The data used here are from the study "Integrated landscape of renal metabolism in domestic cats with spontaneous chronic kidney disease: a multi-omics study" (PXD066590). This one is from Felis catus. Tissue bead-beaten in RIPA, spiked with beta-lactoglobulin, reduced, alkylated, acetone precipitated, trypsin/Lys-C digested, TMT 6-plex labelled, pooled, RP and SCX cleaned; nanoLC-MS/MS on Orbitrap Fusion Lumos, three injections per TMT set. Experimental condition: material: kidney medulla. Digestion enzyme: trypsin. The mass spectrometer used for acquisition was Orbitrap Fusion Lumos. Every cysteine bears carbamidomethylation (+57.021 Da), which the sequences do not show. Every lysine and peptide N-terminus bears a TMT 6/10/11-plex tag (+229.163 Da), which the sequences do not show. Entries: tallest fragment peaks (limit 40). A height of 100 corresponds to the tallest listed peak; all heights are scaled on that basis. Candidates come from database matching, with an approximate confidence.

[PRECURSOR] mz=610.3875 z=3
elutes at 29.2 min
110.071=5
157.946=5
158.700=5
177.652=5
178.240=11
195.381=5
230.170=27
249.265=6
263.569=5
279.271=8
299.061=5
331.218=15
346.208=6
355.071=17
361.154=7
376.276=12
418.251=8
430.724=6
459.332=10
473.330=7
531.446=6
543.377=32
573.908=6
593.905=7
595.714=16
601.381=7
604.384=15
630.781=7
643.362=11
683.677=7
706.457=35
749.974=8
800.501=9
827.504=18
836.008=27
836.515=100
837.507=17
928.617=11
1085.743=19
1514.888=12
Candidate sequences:
- TSPGATPAAIKK | very strong
Elemental formula: C74[13C]12H148N17[15N]3O22; Bonds covered: 6 of 11; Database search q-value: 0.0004; Source protein: Gelsolin-like domain-containing protein (CAPG, A0ABI7W0S4); Protein positions: 157-168; Measured neutral mass: 1828.141 Da
Identified fragments:
- intact tag, 230.170
- b1, 331.218
- y1, 376.276
- b2, 418.251
- y4^2, 459.332
- y6^2, 543.377
- y7^2, 593.905
- parent-H2O^3, 604.384
- b5, 643.362
- y10^2, 706.457
- y11^2, 749.974
- y6, 1085.743